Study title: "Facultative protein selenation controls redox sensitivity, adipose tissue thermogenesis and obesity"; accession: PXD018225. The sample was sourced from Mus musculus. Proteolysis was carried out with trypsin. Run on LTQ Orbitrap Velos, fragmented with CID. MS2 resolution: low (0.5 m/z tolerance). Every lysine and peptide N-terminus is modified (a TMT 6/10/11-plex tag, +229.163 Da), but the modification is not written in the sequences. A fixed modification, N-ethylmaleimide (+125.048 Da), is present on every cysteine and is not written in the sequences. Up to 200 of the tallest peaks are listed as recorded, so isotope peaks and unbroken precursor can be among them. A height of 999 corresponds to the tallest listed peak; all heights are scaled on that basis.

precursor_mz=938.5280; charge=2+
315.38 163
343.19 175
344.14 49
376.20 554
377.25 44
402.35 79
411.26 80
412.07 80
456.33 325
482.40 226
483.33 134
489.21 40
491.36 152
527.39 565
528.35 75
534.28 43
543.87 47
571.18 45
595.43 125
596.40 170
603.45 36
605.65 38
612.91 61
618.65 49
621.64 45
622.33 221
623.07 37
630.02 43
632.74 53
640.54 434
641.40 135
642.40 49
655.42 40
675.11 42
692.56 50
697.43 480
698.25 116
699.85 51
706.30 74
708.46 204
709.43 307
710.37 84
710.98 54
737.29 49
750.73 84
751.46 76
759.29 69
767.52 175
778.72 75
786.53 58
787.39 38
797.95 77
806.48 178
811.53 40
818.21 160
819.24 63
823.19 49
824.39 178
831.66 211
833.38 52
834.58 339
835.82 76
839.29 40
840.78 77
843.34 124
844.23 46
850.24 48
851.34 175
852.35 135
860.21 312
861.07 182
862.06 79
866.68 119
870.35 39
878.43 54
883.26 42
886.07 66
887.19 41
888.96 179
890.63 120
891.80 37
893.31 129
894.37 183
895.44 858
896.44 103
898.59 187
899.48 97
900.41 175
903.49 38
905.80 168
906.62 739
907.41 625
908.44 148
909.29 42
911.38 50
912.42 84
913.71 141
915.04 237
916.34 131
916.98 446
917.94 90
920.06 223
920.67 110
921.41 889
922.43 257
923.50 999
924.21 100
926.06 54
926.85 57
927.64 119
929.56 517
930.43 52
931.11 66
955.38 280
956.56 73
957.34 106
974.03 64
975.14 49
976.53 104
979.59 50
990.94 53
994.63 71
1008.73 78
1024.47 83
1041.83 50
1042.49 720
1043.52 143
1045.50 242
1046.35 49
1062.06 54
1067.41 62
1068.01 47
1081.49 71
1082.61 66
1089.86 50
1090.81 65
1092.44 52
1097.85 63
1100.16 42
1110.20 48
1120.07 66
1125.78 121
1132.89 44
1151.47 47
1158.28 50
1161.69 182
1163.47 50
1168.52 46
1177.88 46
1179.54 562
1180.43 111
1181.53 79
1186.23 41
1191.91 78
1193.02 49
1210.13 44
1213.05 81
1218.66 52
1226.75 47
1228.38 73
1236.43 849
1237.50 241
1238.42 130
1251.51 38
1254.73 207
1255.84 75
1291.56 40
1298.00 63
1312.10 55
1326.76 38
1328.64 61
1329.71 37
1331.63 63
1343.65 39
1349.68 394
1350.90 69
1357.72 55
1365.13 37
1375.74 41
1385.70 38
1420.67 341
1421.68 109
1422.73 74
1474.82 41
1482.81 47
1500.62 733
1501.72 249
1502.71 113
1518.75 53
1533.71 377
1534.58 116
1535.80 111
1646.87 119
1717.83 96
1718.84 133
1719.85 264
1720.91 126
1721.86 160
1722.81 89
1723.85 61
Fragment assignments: y1 = 376.20, y2 = 491.36, y3 = 622.33, y6 = 955.38, y7 = 1042.49, y8 = 1179.54, y9 = 1236.43, y10 = 1349.68, y11 = 1420.67, y12 = 1533.71, y12(2+) = 767.52, b1 = 343.19, b2 = 456.33, b3 = 527.39, b4 = 640.54, b5 = 697.43, b6 = 834.58, b7 = 921.41, b10 = 1254.73, b11 = 1385.70, b12 = 1500.62, y7-18 = 1024.47, y10-18 = 1331.63, b7-18 = 903.49, b12-18 = 1482.81, a6 = 806.48, a11 = 1357.72, precursor-18(2+) = 929.56, y1 13C = 377.25, b3 13C = 528.35, b4 13C = 641.40, b5 13C = 698.25, b7 13C = 922.43, y6 13C = 956.56, y7 13C = 1043.52, y8 13C = 1180.43, y9 13C = 1237.50, b10 13C = 1255.84, y11 13C = 1421.68, b12 13C = 1501.72, y12 13C = 1534.58
What it could be: {"IIALGHSGFEMDK": "99%"}
Mods: only the fixed ones | Elemental formula: C79[13C]8H140N18[15N]2O23S | Precursor error: +4.5 ppm | Intensity explained: 40%